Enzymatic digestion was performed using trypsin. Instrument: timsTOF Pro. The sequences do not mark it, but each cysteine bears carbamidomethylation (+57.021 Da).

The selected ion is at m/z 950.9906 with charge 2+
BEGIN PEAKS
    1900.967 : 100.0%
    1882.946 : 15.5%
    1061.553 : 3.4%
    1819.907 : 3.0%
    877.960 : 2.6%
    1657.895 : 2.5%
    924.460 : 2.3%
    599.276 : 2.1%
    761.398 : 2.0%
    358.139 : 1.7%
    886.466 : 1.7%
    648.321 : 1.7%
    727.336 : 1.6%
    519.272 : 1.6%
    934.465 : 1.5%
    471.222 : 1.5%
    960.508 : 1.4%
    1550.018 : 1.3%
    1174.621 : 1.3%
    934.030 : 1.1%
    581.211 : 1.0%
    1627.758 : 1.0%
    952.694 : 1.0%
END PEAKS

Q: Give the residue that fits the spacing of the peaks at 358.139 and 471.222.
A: The separation is 113.083, consistent with leucine or isoleucine (L/I) at residue mass 113.084.

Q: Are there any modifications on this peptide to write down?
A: The answer is no.

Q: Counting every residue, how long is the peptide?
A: Peptide length = 16 residues.

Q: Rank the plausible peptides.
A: ENNIQQLTQAIEDEKK
Reliability: 99%
Other contenders: none in contention

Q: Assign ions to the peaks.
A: {"1900.967": "parent", "1061.553": "y(9)", "877.960": "y(15)-17^2+", "1657.895": "y(14)", "924.460": "b(8)-17", "599.276": "b(5)", "761.398": "y(6)", "358.139": "b(3)", "886.466": "y(15)^2+", "648.321": "y(5)", "727.336": "b(6)", "519.272": "y(4)", "471.222": "b(4)", "960.508": "y(8)", "1174.621": "y(10)"}

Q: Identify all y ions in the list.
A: y4, y5, y6, y8, y9, y10, y14 and y15.

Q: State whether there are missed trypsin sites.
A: The peptide has 1, after K15.

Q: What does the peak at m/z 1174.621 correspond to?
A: m/z: 1174.621 | Ion: y(10) | Description: the last 10 residues (LTQAIEDEKK), charge 1+

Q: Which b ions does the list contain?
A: b3, b4, b5 and b6.